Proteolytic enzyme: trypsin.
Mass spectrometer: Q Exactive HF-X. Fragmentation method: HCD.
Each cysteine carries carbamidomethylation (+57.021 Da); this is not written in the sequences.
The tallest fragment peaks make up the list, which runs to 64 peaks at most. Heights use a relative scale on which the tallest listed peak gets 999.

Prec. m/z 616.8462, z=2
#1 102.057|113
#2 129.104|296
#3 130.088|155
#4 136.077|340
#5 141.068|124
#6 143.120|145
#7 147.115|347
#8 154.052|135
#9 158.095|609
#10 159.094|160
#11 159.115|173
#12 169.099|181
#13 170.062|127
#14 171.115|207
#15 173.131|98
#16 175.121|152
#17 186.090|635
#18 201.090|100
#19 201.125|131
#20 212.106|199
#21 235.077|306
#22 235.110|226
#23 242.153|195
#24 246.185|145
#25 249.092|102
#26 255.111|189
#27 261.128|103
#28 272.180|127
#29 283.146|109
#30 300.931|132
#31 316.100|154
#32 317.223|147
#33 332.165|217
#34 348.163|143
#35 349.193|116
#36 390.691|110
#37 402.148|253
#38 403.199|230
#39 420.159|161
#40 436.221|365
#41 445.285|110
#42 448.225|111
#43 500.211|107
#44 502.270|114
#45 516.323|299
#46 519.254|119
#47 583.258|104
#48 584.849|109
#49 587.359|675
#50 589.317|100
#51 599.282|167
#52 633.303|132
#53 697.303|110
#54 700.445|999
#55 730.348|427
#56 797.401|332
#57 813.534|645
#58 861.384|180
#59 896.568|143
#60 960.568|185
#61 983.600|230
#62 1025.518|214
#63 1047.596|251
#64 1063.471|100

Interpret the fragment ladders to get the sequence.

Given a precursor m/z of 616.8462 and a charge of 2+, the neutral mass equals 1231.678 Da.

y series from the C-terminal end, starting value H2O + H+ (19.018):
y1 147.115: +128.097 = K
y2 246.185: +99.070 = V
y3 317.223: +71.038 = A
y4 445.285: +128.062 = Q
y5 516.323: +71.038 = A
y6 587.359: +71.036 = A
y7 700.445: +113.086 = L/I
y8 813.534: +113.089 = L/I
y9 960.568: +147.034 = M(+15.99)
y10 1047.596: +87.028 = S
From the end of the y ladder to the whole peptide (MH+): 185.09 = a mass that would fit A + N, or G + Q

b series | from N-terminus | start H+ (1.007):
b2 186.090: +185.083 = a mass that would fit A + N, or G + Q
b4 420.159: +234.069 = a mass that would fit M(+15.99) + S

Sequence with mass gaps: [gap 185.083]SM[Oxidation]LLAAQAVK. Read L as L or I.

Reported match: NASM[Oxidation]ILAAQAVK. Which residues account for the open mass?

NA weighs 185.080, for the gap of 185.083.
Whole peptide: calculated 1231.659 Da, measured 1231.678.

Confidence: firm
Labelled peaks: 129.104 = y1-H2O | 130.088 = y1-NH3 | 147.115 = y1 | 158.095 = a2 | 186.090 = b2 | 235.077 = int SM[Oxidation] | 246.185 = y2 | 255.111 = b3-H2O | 261.128 = int M[Oxidation]I | 317.223 = y3 | 348.163 = int SM[Oxidation]I | 402.148 = b4-H2O | 420.159 = b4 | 445.285 = y4 | 516.323 = y5 | 584.849 = p-CH4SO++ | 587.359 = y6 | 700.445 = y7 | 813.534 = y8 | 896.568 = y9-CH4SO | 960.568 = y9 | 983.600 = y10-CH4SO | 1047.596 = y10
Further peaks fit a co-eluting peptide: VAAMMPDDVER/2 at m/z 617.29, with 171.115 = b2 | 175.121 = y1 | 242.153 = b3 | 730.348 = y6 | 861.384 = y7 | 1063.471 = y9